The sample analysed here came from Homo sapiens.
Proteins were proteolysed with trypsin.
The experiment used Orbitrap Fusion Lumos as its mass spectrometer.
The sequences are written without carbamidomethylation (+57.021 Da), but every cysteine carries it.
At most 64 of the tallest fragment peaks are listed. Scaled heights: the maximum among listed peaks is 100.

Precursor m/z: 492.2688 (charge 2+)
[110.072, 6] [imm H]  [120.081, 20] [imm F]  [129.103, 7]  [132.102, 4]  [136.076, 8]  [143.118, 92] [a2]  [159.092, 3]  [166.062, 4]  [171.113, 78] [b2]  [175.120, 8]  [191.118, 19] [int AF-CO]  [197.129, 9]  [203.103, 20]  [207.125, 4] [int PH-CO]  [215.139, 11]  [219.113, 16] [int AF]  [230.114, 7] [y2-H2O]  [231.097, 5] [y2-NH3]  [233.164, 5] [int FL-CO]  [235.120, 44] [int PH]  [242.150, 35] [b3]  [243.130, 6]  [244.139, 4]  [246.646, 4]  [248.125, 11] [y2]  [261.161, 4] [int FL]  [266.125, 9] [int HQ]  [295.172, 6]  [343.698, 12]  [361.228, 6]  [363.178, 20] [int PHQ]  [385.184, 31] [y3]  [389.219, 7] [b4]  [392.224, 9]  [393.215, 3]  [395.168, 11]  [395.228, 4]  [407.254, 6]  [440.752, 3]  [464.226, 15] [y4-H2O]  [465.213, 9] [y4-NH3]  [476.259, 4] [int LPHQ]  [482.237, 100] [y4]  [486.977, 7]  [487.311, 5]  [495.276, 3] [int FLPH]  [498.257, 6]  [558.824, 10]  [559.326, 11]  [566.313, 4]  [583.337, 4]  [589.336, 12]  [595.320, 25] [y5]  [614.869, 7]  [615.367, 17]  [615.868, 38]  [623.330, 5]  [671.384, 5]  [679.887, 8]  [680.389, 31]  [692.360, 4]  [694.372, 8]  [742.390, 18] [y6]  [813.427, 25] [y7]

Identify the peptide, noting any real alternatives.
GLAFLPHQT 0.99

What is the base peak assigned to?
The peak at m/z 482.237 belongs to y4, i.e. the last 4 residues (PHQT), charge 1+.

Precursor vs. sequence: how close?
Calc. m/z 492.2691, error -0.6 ppm.

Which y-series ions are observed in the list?
y2, y3, y4, y5, y6 and y7.

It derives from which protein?
IQ domain-containing protein N (IQCN, Q9H0B3), residues 234 to 242.